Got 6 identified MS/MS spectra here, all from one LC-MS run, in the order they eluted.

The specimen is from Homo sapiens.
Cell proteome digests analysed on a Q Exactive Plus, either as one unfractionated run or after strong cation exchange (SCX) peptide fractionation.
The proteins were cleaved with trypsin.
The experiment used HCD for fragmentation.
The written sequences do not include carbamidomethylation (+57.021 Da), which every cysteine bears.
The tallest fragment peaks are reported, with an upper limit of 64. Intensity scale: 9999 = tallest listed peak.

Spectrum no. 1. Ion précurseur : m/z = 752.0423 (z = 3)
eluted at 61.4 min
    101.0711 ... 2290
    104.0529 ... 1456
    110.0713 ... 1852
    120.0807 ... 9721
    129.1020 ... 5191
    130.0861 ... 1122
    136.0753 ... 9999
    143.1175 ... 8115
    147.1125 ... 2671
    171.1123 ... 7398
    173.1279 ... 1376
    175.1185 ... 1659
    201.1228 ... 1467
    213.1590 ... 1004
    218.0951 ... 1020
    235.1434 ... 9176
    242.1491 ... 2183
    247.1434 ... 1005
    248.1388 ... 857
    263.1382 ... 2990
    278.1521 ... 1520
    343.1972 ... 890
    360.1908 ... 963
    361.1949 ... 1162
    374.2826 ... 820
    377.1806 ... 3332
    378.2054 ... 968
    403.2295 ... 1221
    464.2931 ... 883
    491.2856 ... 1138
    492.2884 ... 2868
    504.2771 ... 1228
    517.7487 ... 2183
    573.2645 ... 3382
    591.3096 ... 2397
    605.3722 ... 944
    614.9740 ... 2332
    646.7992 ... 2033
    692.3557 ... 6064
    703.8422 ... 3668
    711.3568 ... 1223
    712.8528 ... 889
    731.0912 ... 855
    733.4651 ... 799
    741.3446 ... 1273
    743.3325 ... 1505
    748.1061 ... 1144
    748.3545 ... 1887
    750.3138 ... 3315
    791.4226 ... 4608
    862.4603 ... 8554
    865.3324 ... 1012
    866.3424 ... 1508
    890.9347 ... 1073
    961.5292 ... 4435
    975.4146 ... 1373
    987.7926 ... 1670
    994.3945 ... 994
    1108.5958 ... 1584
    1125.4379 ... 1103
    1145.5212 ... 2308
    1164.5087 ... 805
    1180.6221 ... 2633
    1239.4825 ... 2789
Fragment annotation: y1 +K at 147.11, y4 +NAA at 403.23, y5 +T at 504.28, y6 +S at 591.31, y7 +T at 692.36, y8 +V at 791.42, y9 +A at 862.46, y10 +V at 961.53, y11 +F at 1108.60, b2 +AV at 171.11, b3 +A at 242.15, b4 +T at 343.20, b11 at 1145.52, b11^2+ at 573.26, b12^2+ +F at 646.80, y1-H2O at 129.10, y1-NH3 at 130.09, y2-NH3 at 201.12, a2 at 143.12, internal FV at 247.14, immonium Q at 101.07, immonium M at 104.05, immonium F at 120.08
Suggested sequence: AVATGKMDENQFVAVTSTNAAK selected as M+1
Est. probability: 0.90
Calculated monoisotopic mass: 2252.1107 Da

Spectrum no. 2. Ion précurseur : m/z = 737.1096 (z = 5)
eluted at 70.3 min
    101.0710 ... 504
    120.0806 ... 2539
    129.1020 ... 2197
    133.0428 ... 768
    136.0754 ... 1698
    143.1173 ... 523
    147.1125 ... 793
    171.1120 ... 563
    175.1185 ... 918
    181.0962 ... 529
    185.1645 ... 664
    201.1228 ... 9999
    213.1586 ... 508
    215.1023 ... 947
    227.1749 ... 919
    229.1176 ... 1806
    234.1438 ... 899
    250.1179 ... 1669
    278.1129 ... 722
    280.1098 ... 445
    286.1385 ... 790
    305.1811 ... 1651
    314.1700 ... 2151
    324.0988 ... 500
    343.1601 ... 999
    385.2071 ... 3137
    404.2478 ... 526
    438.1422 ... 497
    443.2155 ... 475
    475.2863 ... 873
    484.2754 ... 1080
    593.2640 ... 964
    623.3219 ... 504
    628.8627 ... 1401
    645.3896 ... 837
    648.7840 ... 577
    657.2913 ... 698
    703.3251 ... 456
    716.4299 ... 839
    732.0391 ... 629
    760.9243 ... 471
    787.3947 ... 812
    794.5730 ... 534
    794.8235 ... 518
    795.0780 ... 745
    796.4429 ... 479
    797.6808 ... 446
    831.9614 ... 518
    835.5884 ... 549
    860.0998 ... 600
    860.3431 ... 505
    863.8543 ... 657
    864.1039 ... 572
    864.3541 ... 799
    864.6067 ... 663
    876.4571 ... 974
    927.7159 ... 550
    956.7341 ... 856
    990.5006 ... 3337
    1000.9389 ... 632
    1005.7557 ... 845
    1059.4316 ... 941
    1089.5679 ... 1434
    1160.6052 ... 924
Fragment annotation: y1 +R at 175.12, y3 +HM at 443.22, y10^2+ at 593.26, y11^2+ +Q at 657.29, y21^3+ at 797.68, y25^3+ at 927.72, y26^3+ +S at 956.73, y27^3+ +F at 1005.76, b2 +DL at 229.12, b3 +N at 343.16, y11-NH3^2+ at 648.78, a2 at 201.12, internal NYC at 438.14, immonium Q at 101.07, immonium F at 120.08, immonium C(cam) at 133.04, immonium Y at 136.08
Suggested sequence: DLNYCFSGMSDHRYGDGGSTFQSTTGHCVHMR selected as M+1
Est. probability: 0.90
Calculated monoisotopic mass: 3679.5086 Da

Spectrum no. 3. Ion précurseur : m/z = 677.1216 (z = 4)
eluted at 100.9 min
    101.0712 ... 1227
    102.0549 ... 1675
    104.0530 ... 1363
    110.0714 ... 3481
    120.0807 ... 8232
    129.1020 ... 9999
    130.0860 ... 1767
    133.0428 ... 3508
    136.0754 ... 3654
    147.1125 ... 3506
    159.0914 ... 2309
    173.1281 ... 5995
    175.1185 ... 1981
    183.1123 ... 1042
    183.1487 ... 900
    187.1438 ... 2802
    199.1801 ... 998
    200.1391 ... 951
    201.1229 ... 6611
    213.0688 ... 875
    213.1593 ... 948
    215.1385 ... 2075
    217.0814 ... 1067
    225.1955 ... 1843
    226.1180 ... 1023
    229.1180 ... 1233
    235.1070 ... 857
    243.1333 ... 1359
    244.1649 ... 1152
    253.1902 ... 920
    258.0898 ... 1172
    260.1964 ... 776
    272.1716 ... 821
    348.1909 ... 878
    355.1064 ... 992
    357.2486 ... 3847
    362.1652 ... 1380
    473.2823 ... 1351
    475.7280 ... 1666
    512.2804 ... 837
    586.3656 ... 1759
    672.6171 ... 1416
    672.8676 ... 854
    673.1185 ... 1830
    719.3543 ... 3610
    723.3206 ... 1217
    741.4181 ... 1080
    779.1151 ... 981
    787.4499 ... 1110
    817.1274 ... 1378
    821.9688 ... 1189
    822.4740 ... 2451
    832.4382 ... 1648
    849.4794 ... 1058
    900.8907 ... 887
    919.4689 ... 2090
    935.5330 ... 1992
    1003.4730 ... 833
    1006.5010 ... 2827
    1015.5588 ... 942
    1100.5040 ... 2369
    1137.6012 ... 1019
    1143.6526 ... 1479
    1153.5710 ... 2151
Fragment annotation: y1 +K at 147.11, y2 +L at 260.20, y3 +P at 357.25, y7 at 787.45, y9 +DL at 1015.56, y10 +K at 1143.65, y15^2+ at 821.97, y17^2+ +NL at 935.53, b2 +CP at 258.09, b6 at 723.32, b6^2+ at 362.17, b8^2+ +LN at 475.73, y1-H2O at 129.10, y1-NH3 at 130.09, b3-NH3 at 355.11, a1 at 133.04, precursor-H2O^4+ at 672.62, precursor-NH3^4+ at 672.87, immonium E at 102.05, immonium H at 110.07, precursor-NH3^4+ 13C at 673.12
Suggested sequence: CPNLTHLNLSGNKIKDLSTIEPLK
Est. probability: 0.90
Calculated monoisotopic mass: 2704.4582 Da
Error: -0.3 ppm

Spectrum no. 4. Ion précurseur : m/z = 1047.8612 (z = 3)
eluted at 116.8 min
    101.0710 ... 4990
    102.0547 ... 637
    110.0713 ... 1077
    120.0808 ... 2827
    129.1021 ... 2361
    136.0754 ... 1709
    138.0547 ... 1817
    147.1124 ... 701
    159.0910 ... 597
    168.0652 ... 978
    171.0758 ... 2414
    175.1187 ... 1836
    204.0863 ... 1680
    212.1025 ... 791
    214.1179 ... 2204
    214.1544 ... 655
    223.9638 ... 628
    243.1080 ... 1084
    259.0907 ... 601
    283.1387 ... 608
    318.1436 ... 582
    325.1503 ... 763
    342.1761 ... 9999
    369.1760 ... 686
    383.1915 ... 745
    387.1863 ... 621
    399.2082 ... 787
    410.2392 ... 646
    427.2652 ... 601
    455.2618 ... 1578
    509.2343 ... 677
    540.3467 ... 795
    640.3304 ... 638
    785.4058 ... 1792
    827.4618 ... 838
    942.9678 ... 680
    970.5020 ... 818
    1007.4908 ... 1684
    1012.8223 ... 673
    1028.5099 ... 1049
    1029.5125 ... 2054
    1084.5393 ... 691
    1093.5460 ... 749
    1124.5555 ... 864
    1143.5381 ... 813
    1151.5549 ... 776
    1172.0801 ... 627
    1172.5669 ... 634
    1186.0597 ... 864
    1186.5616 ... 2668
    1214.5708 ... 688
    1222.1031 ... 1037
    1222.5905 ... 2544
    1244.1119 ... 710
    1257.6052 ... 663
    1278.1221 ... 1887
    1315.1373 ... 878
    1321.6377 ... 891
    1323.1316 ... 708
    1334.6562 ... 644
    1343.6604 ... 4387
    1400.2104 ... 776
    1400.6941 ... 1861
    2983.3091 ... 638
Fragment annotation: y1 +R at 175.12, y3 +SH at 399.21, y7 at 785.41, y9 +GW at 1028.51, y10 +N(deam) at 1143.54, y11 +A at 1214.57, y18^2+ at 1007.49, y21^2+ +ESL at 1172.08, y22^2+ +T at 1222.59, y26^2+ at 1400.69, b2 +VN at 214.12, b3 +Q at 342.18, b4 +I at 455.26, b3-NH3 at 325.15, a4 at 427.27, immonium Q at 101.07, immonium E at 102.05, immonium H at 110.07, immonium W at 159.09
Suggested sequence: VNQIGSVTESLQACKLAQAN(deam)GWGVMVSHR
Est. probability: 0.90
Calculated monoisotopic mass: 3140.5495 Da
Error: +3.9 ppm

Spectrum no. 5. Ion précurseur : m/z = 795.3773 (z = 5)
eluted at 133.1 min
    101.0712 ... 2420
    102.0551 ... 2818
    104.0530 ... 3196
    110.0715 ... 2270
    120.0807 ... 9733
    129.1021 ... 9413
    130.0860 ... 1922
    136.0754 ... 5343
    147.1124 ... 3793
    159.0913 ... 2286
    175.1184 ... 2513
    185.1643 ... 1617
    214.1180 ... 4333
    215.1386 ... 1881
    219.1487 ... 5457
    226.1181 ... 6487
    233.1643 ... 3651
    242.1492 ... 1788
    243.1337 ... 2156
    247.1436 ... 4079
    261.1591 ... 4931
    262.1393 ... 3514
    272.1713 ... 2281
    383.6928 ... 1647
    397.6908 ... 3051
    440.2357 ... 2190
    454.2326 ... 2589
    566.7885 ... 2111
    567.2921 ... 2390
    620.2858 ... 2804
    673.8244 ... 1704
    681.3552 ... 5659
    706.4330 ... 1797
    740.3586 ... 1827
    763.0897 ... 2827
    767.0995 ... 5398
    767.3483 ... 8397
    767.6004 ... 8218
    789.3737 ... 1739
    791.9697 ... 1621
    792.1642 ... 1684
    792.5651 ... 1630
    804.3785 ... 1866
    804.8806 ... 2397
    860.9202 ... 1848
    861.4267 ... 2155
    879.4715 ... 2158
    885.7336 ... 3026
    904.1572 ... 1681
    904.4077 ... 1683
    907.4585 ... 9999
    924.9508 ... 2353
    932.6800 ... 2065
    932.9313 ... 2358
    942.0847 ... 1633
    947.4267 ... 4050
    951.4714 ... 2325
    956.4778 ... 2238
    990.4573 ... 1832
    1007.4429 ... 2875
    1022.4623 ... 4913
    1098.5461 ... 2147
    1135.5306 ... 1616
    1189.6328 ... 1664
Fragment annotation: y1 +K at 147.11, y2 +D at 262.14, y6 at 620.29, y9 +NCL at 1007.44, y10 +K at 1135.53, y14^2+ at 804.38, y15^2+ +L at 860.92, y16^2+ +Q at 924.95, y24^3+ at 947.43, y26^3+ +PQ at 1022.46, b2 +FV at 247.14, b6^2+ at 397.69, b7 +I at 907.46, b7^2+ at 454.23, b9^2+ +PQ at 566.79, b13^2+ at 789.37, y1-H2O at 129.10, y1-NH3 at 130.09, a2 at 219.15, immonium Q at 101.07, immonium E at 102.06, immonium H at 110.07, immonium F at 120.08, immonium W at 159.09, b9^2+ 13C at 567.29, y14^2+ 13C at 804.88, y15^2+ 13C at 861.43
Suggested sequence: FVIHCHIPQWGSDKCEEQLEETIKNCLSAAEDK selected as M+1
Est. probability: 0.90
Calculated monoisotopic mass: 3970.8288 Da

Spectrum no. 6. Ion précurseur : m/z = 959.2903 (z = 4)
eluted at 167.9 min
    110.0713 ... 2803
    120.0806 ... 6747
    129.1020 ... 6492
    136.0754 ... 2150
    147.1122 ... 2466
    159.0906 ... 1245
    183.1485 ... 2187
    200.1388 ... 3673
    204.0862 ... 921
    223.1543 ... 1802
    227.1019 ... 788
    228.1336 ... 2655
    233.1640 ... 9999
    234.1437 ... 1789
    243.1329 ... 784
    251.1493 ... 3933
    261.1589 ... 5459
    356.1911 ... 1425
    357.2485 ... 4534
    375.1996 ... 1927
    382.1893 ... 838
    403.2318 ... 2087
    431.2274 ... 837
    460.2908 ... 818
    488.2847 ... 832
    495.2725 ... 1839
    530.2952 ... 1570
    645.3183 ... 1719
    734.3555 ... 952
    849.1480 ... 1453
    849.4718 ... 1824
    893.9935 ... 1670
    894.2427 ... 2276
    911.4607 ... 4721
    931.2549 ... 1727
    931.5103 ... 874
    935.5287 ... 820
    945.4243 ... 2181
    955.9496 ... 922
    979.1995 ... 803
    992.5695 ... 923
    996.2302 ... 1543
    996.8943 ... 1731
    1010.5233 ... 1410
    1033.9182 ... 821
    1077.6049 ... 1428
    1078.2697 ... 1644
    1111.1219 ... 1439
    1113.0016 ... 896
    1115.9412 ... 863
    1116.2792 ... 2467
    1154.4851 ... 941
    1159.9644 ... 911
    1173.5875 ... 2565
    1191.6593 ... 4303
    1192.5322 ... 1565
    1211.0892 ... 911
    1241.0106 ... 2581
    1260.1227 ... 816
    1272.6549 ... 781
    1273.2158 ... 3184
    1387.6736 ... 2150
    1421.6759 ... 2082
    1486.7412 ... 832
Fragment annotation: y1 +K at 147.11, y3 +PL at 357.25, y17^2+ at 935.53, y20^2+ +THL at 1111.12, y23^2+ +PNL at 1273.22, y23^3+ at 849.15, y27^3+ at 996.23, y28^3+ +L at 1033.92, y29^3+ +M at 1077.60, y30^3+ +D at 1115.94, y33^3+ +GGL at 1191.66, y33^4+ at 893.99, b2 +IF at 261.16, b4 +GG at 375.20, b5 +L at 488.28, b7 +DM at 734.36, y1-H2O at 129.10, a2 at 233.16, a5 at 460.29, internal GGL at 228.13, immonium H at 110.07, immonium F at 120.08, y33^4+ 13C at 894.24, y30^3+ 13C at 1116.28
Suggested sequence: IFGGLDMLAEKLPNLTHLNLSGNKLKDISTLEPLK selected as M+1
Est. probability: 0.90
Calculated monoisotopic mass: 3832.1172 Da